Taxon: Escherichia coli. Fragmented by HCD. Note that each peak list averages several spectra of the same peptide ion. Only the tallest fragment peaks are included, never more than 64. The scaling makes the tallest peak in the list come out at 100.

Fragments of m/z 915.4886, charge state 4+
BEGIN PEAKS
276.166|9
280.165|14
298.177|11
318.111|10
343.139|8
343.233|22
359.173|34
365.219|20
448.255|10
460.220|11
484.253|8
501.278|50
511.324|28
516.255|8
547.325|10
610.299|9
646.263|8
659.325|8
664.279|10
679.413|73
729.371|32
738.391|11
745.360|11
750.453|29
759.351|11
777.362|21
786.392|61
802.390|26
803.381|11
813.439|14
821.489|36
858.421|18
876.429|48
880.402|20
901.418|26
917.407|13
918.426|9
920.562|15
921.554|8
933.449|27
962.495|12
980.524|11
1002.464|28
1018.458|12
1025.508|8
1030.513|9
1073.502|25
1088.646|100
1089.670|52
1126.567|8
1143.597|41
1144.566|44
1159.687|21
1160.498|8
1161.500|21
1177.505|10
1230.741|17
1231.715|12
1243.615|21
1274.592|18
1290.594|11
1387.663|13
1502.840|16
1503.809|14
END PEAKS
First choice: TN[Deamidated]SSSSVLVGPLFGSSAPAPVTVGNTAAPAVAAPAPAPVK - 90%
Chemical formula: C163H264N42O53
Share of listed intensity explained: 44%
Bonds covered: 15 of 39
Protein: Maltose operon periplasmic protein (malM, P03841)
Residues: 211-250
Species: Escherichia coli
Stretches of unproven order: T1-V7, F13-V23, G24-A27, P29-A30, P34-A35, P36-A37, P38-K40
Labelled peaks:
1088.646 y12
679.413 y7
876.429 b9
1143.597 b12
821.489 y9
750.453 y8
511.324 y5
933.449 b10
343.233 y3
777.362 b8
1159.687 y13
365.219 int(PAPV)
858.421 b9-H2O
1502.840 y17
920.562 y10
280.165 int(PVT-H2O)
298.177 int(PVT)
759.351 b8-H2O
664.279 b7
1030.513 b11
646.263 b7-H2O
921.554 y10+i
1126.567 b12-NH3